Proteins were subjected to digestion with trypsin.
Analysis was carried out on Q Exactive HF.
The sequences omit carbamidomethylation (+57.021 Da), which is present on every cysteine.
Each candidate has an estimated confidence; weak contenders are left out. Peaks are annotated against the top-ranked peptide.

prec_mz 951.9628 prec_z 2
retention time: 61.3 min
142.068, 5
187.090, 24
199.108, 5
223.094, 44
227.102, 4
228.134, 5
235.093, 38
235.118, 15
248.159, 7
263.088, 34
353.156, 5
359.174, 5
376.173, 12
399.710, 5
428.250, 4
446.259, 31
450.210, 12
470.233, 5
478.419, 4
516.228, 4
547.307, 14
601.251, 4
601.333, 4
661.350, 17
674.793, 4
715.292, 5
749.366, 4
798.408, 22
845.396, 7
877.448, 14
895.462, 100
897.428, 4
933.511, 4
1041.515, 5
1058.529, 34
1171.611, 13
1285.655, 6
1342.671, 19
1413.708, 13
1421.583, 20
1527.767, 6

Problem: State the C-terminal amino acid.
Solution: Lysine (K)

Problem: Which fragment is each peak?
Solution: 248.159 [y2]; 446.259 [y4]; 547.307 [y5]; 661.350 [y6]; 798.408 [y7]; 895.462 [y8]; 1058.529 [y9]; 1171.611 [y10]; 1285.655 [y11]; 1342.671 [y12]; 1413.708 [y13]; 1527.767 [y14]; 263.088 [b2]; 376.173 [b3]; 845.396 [b8]; 428.250 [y4-H2O]; 877.448 [y8-H2O]; 601.251 [b6-NH3]; 715.292 [b7-NH3]; 235.093 [a2]; 199.108 [internal TP]; 228.134 [internal LN]; 235.118 [internal PH]; 353.156 [internal HNT]; 359.174 [internal MLN]; 450.210 [internal PHNT]

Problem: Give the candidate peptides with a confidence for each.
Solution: {"MMLNAGNIYPHNTPTTK": "high"}

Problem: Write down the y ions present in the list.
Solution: y2, y4, y5, y6, y7, y8, y9, y10, y11, y12, y13 and y14.

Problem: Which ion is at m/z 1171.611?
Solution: The signal at m/z 1171.611 is annotated y10: the last 10 residues (IYPHNTPTTK), charge 1+.

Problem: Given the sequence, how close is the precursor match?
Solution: theoretical_mz=951.9637; error=-0.9 ppm.